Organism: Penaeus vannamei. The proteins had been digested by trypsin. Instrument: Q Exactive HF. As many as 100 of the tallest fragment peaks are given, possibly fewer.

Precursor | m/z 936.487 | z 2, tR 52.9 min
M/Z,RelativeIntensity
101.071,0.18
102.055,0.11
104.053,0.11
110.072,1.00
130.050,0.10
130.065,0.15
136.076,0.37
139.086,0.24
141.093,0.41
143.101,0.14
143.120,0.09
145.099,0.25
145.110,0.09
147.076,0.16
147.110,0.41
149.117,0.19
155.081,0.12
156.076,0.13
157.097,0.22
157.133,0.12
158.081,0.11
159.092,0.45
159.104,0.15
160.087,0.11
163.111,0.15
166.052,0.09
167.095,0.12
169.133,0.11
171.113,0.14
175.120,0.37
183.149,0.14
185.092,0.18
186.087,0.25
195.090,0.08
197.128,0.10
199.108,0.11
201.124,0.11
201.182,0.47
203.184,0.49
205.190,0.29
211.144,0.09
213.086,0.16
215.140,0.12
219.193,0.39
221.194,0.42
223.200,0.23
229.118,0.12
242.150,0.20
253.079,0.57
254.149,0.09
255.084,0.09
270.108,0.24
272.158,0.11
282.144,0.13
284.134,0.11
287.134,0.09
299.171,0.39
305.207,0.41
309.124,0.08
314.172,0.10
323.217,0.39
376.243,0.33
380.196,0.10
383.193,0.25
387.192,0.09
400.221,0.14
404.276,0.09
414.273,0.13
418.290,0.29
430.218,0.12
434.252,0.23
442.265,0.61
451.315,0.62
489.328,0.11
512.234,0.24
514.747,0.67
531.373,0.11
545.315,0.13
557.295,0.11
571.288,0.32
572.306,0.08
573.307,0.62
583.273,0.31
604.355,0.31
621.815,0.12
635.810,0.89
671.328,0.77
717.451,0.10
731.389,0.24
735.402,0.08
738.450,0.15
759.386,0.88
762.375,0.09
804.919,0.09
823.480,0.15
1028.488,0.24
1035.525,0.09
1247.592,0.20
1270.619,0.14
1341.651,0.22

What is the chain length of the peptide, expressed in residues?
The peptide has 14 residues.

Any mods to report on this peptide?
Yes. Modification list: an iTRAQ 8-plex tag on the N-terminus.

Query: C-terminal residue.
T, threonine.

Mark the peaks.
731.389 is y(7) | 442.265 is b(1) +[+304.2054]-H | 573.307 is b(2) +M | 759.386 is b(3) +W | 1028.488 is b(6) +PGD | 571.288 is b(7)^2+ +L | 1270.619 is b(8) +E | 635.810 is b(8)^2+ | 1341.651 is b(9) +A | 671.328 is b(9)^2+ | 102.055 is y(1)-H2O | 215.140 is y(2)-H2O | 272.158 is y(3)-H2O | 400.221 is y(4)-H2O | 414.273 is a(1) | 545.315 is a(2) | 270.108 is int(PGD) | 299.171 is int(IQG) | 314.172 is int(LEA) | 383.193 is int(PGDL) | 512.234 is int(PGDLE) | 583.273 is int(PGDLEA) | 101.071 is Q immonium | 104.053 is M immonium | 110.072 is H immonium | 159.092 is W immonium

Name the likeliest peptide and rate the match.
[+304.2054]-HMWPGDLEAIQGLT
Estimated confidence: firm, 99%
Alternatives: none